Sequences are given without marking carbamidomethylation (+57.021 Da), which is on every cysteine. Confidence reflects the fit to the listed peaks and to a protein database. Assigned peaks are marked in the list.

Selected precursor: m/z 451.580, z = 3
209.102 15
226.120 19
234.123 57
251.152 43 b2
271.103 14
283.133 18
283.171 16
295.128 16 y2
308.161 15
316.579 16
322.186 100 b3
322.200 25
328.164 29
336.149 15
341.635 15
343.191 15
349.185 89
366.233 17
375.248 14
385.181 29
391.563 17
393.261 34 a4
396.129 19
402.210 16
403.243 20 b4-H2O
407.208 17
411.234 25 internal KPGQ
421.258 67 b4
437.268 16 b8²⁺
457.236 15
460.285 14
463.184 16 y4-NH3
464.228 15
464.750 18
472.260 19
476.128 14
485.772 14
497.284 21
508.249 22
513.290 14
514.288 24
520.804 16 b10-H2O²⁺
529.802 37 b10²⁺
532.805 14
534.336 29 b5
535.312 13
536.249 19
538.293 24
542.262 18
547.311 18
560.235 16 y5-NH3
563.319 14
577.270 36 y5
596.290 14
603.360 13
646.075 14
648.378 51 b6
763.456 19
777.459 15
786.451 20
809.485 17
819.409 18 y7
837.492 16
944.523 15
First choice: LHAVINKPGQFE, high
PTMs: none
Formula: C62H97N17O17
Explained intensity: 37%
Bond coverage: 8 of 11
Organism: Caulobacter vibrioides
Peptide ends: one end was not made by the enzyme
Order not fixed by the main ion series: L1-H2, G9-Q10, F11-E12

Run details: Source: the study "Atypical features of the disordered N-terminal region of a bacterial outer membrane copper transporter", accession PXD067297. This one is from Caulobacter vibrioides NA1000. Sample conditions: strain: NA1000; medium: PYE. Proteolysis was carried out with trypsin. The peptides were measured on timsTOF Pro.